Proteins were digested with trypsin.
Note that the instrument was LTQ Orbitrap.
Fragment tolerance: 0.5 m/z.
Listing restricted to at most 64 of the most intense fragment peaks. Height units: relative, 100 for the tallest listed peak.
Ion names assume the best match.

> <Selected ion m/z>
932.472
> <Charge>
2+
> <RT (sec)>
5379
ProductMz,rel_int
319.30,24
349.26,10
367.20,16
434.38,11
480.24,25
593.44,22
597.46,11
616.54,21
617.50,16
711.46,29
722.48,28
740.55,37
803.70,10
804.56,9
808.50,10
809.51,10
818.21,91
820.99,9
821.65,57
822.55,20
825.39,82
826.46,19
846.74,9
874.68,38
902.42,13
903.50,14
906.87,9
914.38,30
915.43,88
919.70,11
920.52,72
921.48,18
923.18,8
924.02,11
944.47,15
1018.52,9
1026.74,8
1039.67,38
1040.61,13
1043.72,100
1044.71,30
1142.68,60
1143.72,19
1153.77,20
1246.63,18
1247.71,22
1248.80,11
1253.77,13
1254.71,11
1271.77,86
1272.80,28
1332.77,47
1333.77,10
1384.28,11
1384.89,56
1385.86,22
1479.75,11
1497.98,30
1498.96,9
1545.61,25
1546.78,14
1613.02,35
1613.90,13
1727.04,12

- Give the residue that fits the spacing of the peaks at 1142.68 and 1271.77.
  Here the gap is 129.09, a match for glutamate (E) with its residue mass of 129.04.

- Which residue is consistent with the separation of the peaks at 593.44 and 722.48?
  The residue mass of glutamate (E) is 129.04, which matches the gap of 129.04.

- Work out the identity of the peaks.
  944.47: y8
1043.72: y9 +V
1142.68: y10 +V
1271.77: y11 +E
1384.89: y12 +I
1497.98: y13 +I
1613.02: y14 +D
1727.04: y15 +N
367.20: b3 +HND
480.24: b4 +I
593.44: b5 +I
722.48: b6 +E
821.65: b7 +V
920.52: b8 +V
1253.77: y11-H2O
349.26: b3-H2O
803.70: b7-H2O
903.50: b8-NH3
923.18: prec-H2O++
822.55: b7 isotope
921.48: b8 isotope
1044.71: y9 isotope
1143.72: y10 isotope
1254.71: y11-H2O isotope
1272.80: y11 isotope
1385.86: y12 isotope
1498.96: y13 isotope
1613.90: y14 isotope

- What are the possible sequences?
  HNDIIEVVLNNYDSGR(+6), probability 0.90

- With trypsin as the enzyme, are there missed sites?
  None.